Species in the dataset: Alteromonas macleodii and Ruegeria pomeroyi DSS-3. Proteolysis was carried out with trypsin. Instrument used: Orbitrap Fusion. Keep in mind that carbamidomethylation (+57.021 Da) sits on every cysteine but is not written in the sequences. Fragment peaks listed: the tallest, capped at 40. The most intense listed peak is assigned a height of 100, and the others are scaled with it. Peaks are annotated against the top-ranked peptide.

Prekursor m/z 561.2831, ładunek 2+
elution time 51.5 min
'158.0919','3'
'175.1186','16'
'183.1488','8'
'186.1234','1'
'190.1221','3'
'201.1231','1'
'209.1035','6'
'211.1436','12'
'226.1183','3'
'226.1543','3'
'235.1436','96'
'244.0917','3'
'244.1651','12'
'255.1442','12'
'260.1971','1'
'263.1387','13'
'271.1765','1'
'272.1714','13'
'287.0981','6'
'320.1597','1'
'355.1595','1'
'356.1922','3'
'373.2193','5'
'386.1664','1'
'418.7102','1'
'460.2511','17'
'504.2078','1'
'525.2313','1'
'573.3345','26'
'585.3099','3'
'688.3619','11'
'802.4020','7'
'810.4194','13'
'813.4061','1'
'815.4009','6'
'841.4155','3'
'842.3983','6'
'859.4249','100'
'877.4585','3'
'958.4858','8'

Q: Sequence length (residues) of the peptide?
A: A total of 10 residues.

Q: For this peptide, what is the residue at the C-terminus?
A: The residue is arginine (R).

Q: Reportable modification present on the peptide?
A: No, there is none to report.

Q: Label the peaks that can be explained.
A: y1 at 175.12; y2 at 272.17; y3 at 373.22; y4 at 460.25; y5 at 573.33; y6 at 688.36; y7 at 802.40; y8 at 859.42; y9 at 958.49; b2 at 263.14; b3 at 320.16; y1-NH3 at 158.09; y2-NH3 at 255.14; y3-NH3 at 356.19; y8-H2O at 841.42; y8-NH3 at 842.40; a2 at 235.14; int. LS at 201.12; int. GND at 287.10; int. VGND at 386.17

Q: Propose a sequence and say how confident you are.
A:
#1 YVGNDLSTPR (0.99)

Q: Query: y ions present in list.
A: y1, y2, y3, y4, y5, y6, y7, y8 and y9.

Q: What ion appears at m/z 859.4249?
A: The annotation at m/z 859.4249 is y8, which stands for the last 8 residues (GNDLSTPR), charge 1+.

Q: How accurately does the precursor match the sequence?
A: The theoretical value, m/z 561.2829, yields a relative error of +0.3 ppm.

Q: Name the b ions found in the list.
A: b2 and b3.